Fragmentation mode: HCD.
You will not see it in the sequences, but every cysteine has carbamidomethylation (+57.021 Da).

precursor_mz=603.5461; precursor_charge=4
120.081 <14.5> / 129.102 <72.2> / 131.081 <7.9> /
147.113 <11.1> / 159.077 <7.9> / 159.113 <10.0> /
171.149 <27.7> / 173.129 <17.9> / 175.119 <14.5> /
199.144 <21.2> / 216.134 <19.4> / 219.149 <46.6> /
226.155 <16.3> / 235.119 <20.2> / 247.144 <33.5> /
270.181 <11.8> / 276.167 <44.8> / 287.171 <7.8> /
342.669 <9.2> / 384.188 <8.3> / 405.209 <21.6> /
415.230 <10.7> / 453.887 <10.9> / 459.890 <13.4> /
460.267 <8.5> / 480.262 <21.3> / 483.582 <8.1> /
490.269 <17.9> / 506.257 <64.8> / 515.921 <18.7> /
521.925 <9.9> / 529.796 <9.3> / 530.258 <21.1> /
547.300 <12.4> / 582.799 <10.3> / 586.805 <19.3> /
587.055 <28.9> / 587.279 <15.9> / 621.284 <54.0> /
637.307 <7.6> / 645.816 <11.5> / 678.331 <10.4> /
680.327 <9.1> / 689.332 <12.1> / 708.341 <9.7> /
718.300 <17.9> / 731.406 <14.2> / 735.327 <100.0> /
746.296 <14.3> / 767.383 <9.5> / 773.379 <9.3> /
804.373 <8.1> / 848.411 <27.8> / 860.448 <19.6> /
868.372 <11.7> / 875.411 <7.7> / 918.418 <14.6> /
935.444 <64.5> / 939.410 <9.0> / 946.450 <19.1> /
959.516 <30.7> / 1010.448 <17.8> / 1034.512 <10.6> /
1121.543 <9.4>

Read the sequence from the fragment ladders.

The precursor is at m/z 603.5461, its charge is 4+, and its neutral mass is 2410.155 Da.

Take water plus a proton (19.018) as the start and read the y series from the C-terminus:
y1 175.119: +156.101 = R
y2 276.167: +101.048 = T
y3 405.209: +129.042 = E
y4 506.257: +101.048 = T
y5 621.284: +115.027 = D
y6 735.327: +114.043 = N
y7 848.411: +113.084 = L/I
y8 935.444: +87.033 = S
y9 1034.512: +99.068 = V
y10 1121.543: +87.031 = S
Last y -> MH+ (whole peptide): 1289.62 = a gap of unknown composition

b ladder from the N-terminus, baseline proton = 1.007:
b2 159.077: +158.070 = a gap, perhaps A + S, or G + T
b3 287.171: +128.094 = K
b4 415.230: +128.059 = Q
b5 530.258: +115.028 = D
b6 587.279: +57.021 = G

From b 587.279, y 1121.543 and the neutral mass: 703.35 = a gap of unknown composition

What the steps support is [gap 158.070]KQDG[gap 703.35]SVSLNDTETR; they leave the rest open. L stands for leucine or isoleucine, which have the same mass.

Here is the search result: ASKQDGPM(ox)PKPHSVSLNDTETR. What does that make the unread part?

AS weighs 158.069, for the gap of 158.070.
PM(ox)PKPH weighs 703.348, for the gap of 703.35.
Its calculated mass is 2410.155 Da, and the precursor gives 2410.155.

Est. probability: 0.99
Explained peaks:
ion	m/z
a2	131.08
b2	159.08
y1	175.12
int(SK)	216.13
int(PK)	226.16
int(PH)	235.12
y2	276.17
b3	287.17
b7++	342.67
y3	405.21
b4	415.23
b13+++	459.89
int(PKPH)	460.27
y4	506.26
b15+++	521.93
b5	530.26
int(PKPHS)	547.30
b6	587.28
y5	621.28
b12-NH3++	637.31
b12++	645.82
y12++	678.33
b13-H2O++	680.33
b13++	689.33
y6-NH3	718.30
y6	735.33
b15-H2O++	773.38
y7	848.41
y8-NH3	918.42
y8	935.44
y9	1034.51
y10	1121.54